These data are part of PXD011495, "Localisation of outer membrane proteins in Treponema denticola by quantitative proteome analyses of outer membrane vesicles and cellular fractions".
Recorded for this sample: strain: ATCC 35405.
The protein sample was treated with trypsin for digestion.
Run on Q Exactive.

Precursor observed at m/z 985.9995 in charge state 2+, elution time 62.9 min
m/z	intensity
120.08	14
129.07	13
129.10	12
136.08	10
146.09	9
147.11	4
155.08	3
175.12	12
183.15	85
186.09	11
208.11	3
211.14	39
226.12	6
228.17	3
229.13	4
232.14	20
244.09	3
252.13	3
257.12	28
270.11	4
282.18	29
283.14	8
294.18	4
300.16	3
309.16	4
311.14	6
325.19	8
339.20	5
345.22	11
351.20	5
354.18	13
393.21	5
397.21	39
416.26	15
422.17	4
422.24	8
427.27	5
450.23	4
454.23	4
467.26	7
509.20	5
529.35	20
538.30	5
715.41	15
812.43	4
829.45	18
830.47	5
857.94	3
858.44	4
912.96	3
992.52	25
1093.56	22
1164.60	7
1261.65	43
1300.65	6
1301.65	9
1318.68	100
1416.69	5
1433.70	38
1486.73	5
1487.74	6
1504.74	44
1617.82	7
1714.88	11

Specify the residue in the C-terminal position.
R (arginine).

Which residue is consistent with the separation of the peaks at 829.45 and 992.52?
Observed difference: 163.07. Matching residue: tyrosine (Y). Residue mass: 163.06.

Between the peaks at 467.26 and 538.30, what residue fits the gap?
Taking the difference yields 71.04, in agreement with alanine (A), residue mass 71.04.

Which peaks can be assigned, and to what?
175.12: y1
232.14: y2
345.22: y3
416.26: y4
529.35: y5
715.41: y7
829.45: y8
992.52: y9
1093.56: y10
1164.60: y11
1261.65: y12
1318.68: y13
1433.70: y14
1504.74: y15
1617.82: y16
1714.88: y17
857.94: y17^2
129.07: b2
257.12: b3
354.18: b4
467.26: b5
538.30: b6
812.43: y8-NH3
1300.65: y13-H2O
1301.65: y13-NH3
1486.73: y15-H2O
912.96: y18-H2O^2
450.23: b5-NH3
229.13: a3
155.08: int. GP
183.15: int. PI-CO
186.09: int. GQ
211.14: int. PI
226.12: int. QP
244.09: int. ADG
270.11: int. DGP
282.18: int. PIA
283.14: int. GQP
300.16: int. IAD
339.20: int. QPI
397.21: int. PIAD
454.23: int. PIADG
136.08: immonium Y
858.44: y17^2 iso1
1487.74: y15-H2O iso1

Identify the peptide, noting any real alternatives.
AGQPIADGPATYNGELALGR, probability 99%

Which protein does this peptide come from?
DNA-directed RNA polymerase subunit beta (rpoB, Q73JJ7), residues 734 to 753.